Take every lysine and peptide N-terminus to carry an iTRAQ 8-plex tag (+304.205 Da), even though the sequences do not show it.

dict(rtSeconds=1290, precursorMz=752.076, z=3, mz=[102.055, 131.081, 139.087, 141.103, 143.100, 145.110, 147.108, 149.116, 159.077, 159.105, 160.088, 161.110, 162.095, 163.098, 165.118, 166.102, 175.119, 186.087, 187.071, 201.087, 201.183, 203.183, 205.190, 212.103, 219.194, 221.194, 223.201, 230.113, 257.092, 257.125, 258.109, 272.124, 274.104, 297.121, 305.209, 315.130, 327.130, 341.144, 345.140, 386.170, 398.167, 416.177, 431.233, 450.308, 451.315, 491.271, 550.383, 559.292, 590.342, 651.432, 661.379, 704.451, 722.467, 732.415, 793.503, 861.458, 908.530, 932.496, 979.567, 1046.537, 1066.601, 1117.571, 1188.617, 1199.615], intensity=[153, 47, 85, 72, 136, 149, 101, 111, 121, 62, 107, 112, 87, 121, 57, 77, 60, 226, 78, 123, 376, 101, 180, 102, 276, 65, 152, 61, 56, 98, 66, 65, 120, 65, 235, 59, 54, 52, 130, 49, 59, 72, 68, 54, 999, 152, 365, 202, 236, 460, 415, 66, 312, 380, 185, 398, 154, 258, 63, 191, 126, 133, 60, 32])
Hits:
* GEVAAEANAASADAATVK, probability 0.99
Chemical formula: C81[13C]14H160N26[15N]2O34
Monoisotopic mass: 2253.2062 Da
Intensity explained: 67%
Bonds covered: 16 of 17
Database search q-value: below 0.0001
Precursor neutral mass: 2253.206 Da
Order not shown by the fragments: G1-E2
Peak identities: 102.055 = immonium E | 131.081 = AS-CO internal | 159.077 = AS internal | 186.087 = AN internal | 187.071 = AD internal | 201.087 = AE internal | 212.103 = AAS-H2O internal | 230.113 = AAS internal | 257.125 = ANA internal | 258.109 = ADA internal | 272.124 = AAE internal | 274.104 = SAD internal | 305.209 = cleaved tag | 315.130 = EAN internal | 345.140 = ASAD internal | 451.315 = y1 | 491.271 = b2 | 550.383 = y2 | 590.342 = b3 | 651.432 = y3 | 661.379 = b4 | 704.451 = y4-H2O | 722.467 = y4 | 732.415 = b5 | 793.503 = y5 | 861.458 = b6 | 908.530 = y6 | 932.496 = b7 | 979.567 = y7 | 1046.537 = b8 | 1066.601 = y8 | 1117.571 = b9 | 1188.617 = b10

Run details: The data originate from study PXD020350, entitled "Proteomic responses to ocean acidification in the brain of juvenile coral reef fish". This one is from Acanthochromis polyacanthus. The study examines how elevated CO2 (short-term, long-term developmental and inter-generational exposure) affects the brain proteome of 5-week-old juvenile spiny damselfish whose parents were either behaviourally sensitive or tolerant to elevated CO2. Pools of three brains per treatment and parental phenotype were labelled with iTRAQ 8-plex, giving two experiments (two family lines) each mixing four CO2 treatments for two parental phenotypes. Recorded for this sample: material: whole brain; time: juvenile, 5 weeks old; extract: protein, tryptic peptides, SCX fractionated; mixed channels: control and elevated CO2 (short-term, long-term, inter-generational) for sensitive and tolerant parental phenotypes. Enzymatic digestion was performed using trypsin. Instrument of acquisition: Q Exactive HF.